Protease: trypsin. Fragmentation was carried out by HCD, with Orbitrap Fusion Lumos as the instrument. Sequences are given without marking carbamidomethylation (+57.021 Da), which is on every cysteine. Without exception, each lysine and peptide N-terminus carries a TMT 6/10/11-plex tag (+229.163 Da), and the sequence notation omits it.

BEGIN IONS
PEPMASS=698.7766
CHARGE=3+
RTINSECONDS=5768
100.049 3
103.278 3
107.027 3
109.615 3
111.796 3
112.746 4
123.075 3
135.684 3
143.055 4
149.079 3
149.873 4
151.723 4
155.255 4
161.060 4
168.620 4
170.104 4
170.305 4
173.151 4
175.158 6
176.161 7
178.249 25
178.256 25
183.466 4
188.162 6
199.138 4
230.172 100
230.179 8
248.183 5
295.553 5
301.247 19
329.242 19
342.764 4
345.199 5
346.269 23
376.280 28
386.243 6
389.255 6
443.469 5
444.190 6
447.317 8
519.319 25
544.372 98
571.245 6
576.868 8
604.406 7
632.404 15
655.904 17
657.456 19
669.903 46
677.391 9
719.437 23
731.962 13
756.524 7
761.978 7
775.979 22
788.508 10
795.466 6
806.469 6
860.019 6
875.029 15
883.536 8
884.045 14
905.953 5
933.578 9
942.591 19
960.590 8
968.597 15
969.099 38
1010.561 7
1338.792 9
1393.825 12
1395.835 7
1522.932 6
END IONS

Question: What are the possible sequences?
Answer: VW[+3.9949]IYKGEVLPAK
Assignment confidence: 90%

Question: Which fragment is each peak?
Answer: [(230.172, "whole tag"), (301.247, "a1"), (329.242, "b1"), (376.280, "y1"), (447.317, "y2"), (519.319, "b2"), (544.372, "y3"), (576.868, "b5 2+"), (604.406, "a3"), (632.404, "b3"), (657.456, "y4"), (669.903, "b7 2+"), (719.437, "b8 2+"), (731.962, "y9 2+"), (756.524, "y5"), (775.979, "b9 2+"), (788.508, "y10 2+"), (795.466, "b4"), (860.019, "b11 2+"), (875.029, "y11-NH3 2+"), (883.536, "y11 2+"), (884.045, "y11 2+ isotope"), (942.591, "y7"), (1338.792, "b7")]

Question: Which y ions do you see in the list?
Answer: y1, y2, y3, y4, y5, y7, y9, y10 and y11.